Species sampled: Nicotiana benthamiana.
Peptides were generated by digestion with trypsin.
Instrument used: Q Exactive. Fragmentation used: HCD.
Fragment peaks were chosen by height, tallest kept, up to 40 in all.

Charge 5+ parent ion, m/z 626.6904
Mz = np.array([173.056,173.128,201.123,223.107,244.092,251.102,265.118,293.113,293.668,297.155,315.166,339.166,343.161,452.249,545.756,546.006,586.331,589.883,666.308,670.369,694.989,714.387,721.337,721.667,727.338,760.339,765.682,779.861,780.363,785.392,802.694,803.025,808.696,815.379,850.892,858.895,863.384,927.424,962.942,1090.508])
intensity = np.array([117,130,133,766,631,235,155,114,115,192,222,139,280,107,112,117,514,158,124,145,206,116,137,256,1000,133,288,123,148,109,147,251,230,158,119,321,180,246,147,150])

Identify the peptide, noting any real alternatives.
- GDAVLSYEDPSAAHSAGGFFNNHDFRGYK 99%

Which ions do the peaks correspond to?
ion	m/z
y20^3+	727.34
internal SY-28	223.11
b3	244.09
y15^2+	858.90
y21^3+	765.68
b4	343.16
y16^2+	927.42
internal SY	251.10
y22^3+	808.70
a4	315.17
y19^3+	694.99
y14^2+	815.38
internal YE-28	265.12
y20^2+	1090.51
y13^2+ M+1	780.36
y17^2+	962.94
y5	670.37
internal LS	201.12
internal LS-28	173.13
y13^2+	779.86
b2	173.06
internal YE	293.11
y6	785.39

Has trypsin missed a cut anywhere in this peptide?
No cut occurred after R26, so the count is 1.